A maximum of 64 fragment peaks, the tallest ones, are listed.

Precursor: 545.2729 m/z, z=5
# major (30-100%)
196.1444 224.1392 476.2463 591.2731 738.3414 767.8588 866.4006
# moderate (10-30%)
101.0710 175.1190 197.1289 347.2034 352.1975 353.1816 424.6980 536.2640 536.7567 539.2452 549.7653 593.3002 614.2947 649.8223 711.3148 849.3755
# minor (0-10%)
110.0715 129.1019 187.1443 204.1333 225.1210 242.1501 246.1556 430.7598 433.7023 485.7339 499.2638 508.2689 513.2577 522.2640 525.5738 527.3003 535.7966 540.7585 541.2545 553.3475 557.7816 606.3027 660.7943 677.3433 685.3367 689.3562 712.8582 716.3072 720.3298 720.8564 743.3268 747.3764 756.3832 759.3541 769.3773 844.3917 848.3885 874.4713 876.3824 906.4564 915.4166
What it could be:
1. GLRPDVHMHAAPAASLQSHWNDRR: 90%
Modified residues: none
Formula: C116H180N42O33S
Calculated monoisotopic mass: 2721.3419 Da
Matched intensity: 31%
Backbone bonds with an ion: 11 of 23
Source protein: SGNH/GDSL hydrolase family protein (Amuc_1270, B2URL0)
Position in protein: 71-94
Precursor neutral mass: 2721.328 Da
Order taken from the database: G1-M8, S18-R23
Ion assignments:
ion	m/z
y6-NH3+	866.40
b11++	593.30
y1+	175.12
imm Q	101.07
y10++	649.82
y8++	549.77
b10++	557.78
y13++	769.38
y11++	685.34
b9++	522.26
b13++	677.34
y12++	720.86
y7++	485.73
y9++	606.30
y13+++	513.26
b15-H2O++	747.38
b14++	712.86
imm H	110.07
y8-NH3++	541.25
y8-H2O++	540.76
y6-NH3++	433.70
b8+	906.46
b15++	756.38

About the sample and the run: The specimen is from Akkermansia muciniphila ATCC BAA-835. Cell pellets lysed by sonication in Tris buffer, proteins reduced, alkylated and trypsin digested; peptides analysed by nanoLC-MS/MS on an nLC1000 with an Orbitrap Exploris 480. Digestion of the proteins employed trypsin. Measured on Orbitrap Exploris 480 (HCD).